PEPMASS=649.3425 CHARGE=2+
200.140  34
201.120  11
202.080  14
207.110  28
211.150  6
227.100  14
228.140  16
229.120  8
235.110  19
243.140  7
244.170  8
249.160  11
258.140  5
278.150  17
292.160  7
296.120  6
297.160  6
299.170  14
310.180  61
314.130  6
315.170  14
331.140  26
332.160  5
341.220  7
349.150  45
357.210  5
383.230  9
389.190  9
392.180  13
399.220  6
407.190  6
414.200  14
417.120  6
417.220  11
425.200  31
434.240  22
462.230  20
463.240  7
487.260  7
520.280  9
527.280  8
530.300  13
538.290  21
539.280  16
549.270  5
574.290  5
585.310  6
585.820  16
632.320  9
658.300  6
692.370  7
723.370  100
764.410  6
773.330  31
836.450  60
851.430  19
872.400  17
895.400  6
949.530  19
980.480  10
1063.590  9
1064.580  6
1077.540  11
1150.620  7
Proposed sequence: FSNLIGQLDYK
Conf.: almost certain, 99%
PTMs: none
Precursor mass error: -0.7 ppm
Share of listed intensity explained: 56%
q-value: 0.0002
Protein match: Trifunctional enzyme subunit alpha, mitochondrial (Hadha, Q64428)
Precursor neutral mass: 1296.670 Da
Ion assignments: a2 (207.110), int. LD (229.120), b2 (235.110), int. IGQ (299.170), y2 (310.180), int. SNL (315.170), b3-H2O (331.140), int. NLI (341.220), b3 (349.150), int. LDY (392.180), y3-H2O (407.190), int. GQLD (414.200), y3 (425.200), a4 (434.240), b4 (462.230), y4-H2O (520.280), y4 (538.290), y6 (723.370), y7 (836.450), y8 (949.530), y9 (1063.590), y10 (1150.620)

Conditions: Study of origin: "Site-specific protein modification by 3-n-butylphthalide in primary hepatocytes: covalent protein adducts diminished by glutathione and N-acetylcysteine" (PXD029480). The sample was prepared from Rattus norvegicus. Enzyme: trypsin. Analysis was carried out on Q Exactive HF-X.